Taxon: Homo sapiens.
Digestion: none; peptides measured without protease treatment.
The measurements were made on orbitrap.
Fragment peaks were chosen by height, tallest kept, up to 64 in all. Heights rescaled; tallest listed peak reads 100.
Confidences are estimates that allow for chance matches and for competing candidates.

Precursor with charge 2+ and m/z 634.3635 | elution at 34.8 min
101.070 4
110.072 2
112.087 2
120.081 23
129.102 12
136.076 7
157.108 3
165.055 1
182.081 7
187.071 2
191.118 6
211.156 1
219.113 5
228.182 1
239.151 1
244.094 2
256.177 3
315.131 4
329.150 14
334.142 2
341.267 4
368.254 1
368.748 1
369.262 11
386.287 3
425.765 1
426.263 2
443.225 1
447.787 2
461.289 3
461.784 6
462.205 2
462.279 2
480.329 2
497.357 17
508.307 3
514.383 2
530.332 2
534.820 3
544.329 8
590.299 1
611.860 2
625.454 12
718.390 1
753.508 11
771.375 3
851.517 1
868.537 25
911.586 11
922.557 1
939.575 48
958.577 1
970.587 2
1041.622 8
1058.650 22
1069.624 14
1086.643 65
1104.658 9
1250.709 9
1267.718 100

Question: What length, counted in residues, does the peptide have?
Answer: Residue count: 10.

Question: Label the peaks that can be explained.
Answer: {"182.08": "y1 +Y", "329.15": "y2 +F", "771.38": "y6", "256.18": "b2 +RV", "369.26": "b3 +L", "497.36": "b4 +K", "625.45": "b5 +K", "753.51": "b6 +Q", "868.54": "b7 +D", "939.58": "b8 +A", "1086.64": "b9 +F", "239.15": "b2-NH3", "480.33": "b4-NH3", "368.25": "b6-H2O^2", "368.75": "b6-NH3^2", "851.52": "b7-NH3", "425.77": "b7-H2O^2", "426.26": "b7-NH3^2", "461.29": "b8-H2O^2", "1069.62": "b9-NH3", "534.82": "b9-H2O^2", "228.18": "a2", "341.27": "a3", "911.59": "a8", "1058.65": "a9", "1267.72": "prec", "187.07": "internal DA", "191.12": "internal AF-CO", "219.11": "internal AF", "244.09": "internal QD", "315.13": "internal QDA", "334.14": "internal DAF", "443.23": "internal KQDA", "101.07": "Imm-Q", "112.09": "Imm-R-NH3", "120.08": "Imm-F", "136.08": "Imm-Y"}

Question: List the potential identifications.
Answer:
1. RVLKKQDAFY (prob. 99%)